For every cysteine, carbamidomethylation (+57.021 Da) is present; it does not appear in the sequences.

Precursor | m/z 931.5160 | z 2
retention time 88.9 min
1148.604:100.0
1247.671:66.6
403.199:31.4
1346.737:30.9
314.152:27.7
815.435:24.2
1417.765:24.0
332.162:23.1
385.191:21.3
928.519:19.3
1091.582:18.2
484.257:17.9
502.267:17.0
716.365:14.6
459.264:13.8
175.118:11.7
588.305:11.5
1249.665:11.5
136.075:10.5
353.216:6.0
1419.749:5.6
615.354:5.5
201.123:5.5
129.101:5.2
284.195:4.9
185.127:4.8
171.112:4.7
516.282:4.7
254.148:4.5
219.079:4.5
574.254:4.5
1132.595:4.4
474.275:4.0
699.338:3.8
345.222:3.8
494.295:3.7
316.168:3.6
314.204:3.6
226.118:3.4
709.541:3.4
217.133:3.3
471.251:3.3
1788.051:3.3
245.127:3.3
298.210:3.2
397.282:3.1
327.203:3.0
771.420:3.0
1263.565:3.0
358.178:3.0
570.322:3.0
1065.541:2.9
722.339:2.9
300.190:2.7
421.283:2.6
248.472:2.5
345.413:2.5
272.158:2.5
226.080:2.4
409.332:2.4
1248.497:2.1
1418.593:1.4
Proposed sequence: ISMLAVVGYLVQENGIR
Match confidence: secure
Other contenders: none found
Modifications: none
Calculated mass: 1861.0132 Da
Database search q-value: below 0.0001
Observed mass: 1861.017 Da
Order taken from the database: I1-S2, G15-I16
Identified fragments:
1148.604:100.0 [y10]
1247.671:66.6 [y11]
403.199:31.4 [internal-SMLA]
1346.737:30.9 [y12]
314.152:27.7 [b3-H2O]
815.435:24.2 [y7]
1417.765:24.0 [y13]
332.162:23.1 [b3]
385.191:21.3 [none]
928.519:19.3 [y8]
1091.582:18.2 [y9]
484.257:17.9 [none]
502.267:17.0 [none]
716.365:14.6 [y6]
459.264:13.8 [y4]
175.118:11.7 [y1]
588.305:11.5 [y5]
1249.665:11.5 [none]
136.075:10.5 [Y immonium]
353.216:6.0 [none]
1419.749:5.6 [none]
615.354:5.5 [b6]
201.123:5.5 [b2]
129.101:5.2 [none]
284.195:4.9 [internal-LAV]
185.127:4.8 [internal-LA]
171.112:4.7 [internal-AV]
516.282:4.7 [b5]
254.148:4.5 [none]
219.079:4.5 [internal-SM]
574.254:4.5 [none]
1132.595:4.4 [none]
474.275:4.0 [none]
699.338:3.8 [y6-NH3]
345.222:3.8 [y3]
494.295:3.7 [none]
316.168:3.6 [internal-MLA]
314.204:3.6 [none]
226.118:3.4 [none]
709.541:3.4 [none]
217.133:3.3 [none]
471.251:3.3 [none]
1788.051:3.3 [none]
245.127:3.3 [none]
298.210:3.2 [none]
397.282:3.1 [none]
327.203:3.0 [internal-AVVG]
771.420:3.0 [none]
1263.565:3.0 [none]
358.178:3.0 [none]
570.322:3.0 [none]
1065.541:2.9 [none]
722.339:2.9 [none]
300.190:2.7 [none]
421.283:2.6 [none]
248.472:2.5 [none]
345.413:2.5 [none]
272.158:2.5 [none]
226.080:2.4 [none]
409.332:2.4 [none]
1248.497:2.1 [none]
1418.593:1.4 [none]

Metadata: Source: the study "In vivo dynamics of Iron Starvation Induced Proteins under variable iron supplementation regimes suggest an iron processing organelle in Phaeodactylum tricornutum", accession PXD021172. The sample comes from Phaeodactylum tricornutum. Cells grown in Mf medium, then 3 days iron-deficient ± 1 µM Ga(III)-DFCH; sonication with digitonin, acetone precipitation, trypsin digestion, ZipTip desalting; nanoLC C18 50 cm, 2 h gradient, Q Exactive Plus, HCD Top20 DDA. Sample conditions: material: cells. Digestion: trypsin. The mass spectrometer used for acquisition was Q Exactive Plus.